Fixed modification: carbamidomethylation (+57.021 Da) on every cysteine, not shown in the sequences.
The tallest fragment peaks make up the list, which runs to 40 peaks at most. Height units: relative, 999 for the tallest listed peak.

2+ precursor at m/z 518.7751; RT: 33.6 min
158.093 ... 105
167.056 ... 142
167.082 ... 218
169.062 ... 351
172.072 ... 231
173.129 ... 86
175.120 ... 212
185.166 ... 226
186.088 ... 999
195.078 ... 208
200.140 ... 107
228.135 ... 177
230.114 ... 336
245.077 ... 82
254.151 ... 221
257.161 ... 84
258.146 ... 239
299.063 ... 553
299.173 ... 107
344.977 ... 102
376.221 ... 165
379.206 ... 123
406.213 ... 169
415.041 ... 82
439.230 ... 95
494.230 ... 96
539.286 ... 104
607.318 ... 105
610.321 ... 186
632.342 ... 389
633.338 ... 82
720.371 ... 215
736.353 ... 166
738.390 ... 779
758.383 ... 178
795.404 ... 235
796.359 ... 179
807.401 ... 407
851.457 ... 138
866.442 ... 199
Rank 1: ANIGAAYGTAK
Conf.: confident
Monoisotopic mass: 1035.5349 Da; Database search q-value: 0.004; Precursor neutral mass: 1035.536 Da; Peptide ends: one end was not made by the enzyme; Order not shown by the fragments: A1-N2, G4-A5, G8-K11
Assignments: a2 158.093; b2-17 169.062; b2 186.088; y2-18 200.140; internal GTA 230.114; b3 299.173; y4 376.221; y5 539.286; y6 610.321; y8-18 720.371

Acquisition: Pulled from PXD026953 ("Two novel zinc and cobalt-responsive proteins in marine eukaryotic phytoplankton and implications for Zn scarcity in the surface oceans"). Sample conditions: organism: Thalassiosira pseudonana; strain: CCMP1335; material: whole cells; treatment: cobalt added (no zinc); time: log phase; medium: EDTA-buffered trace metal seawater medium. Protein cleavage by trypsin. Measurements were performed with Q Exactive as the instrument.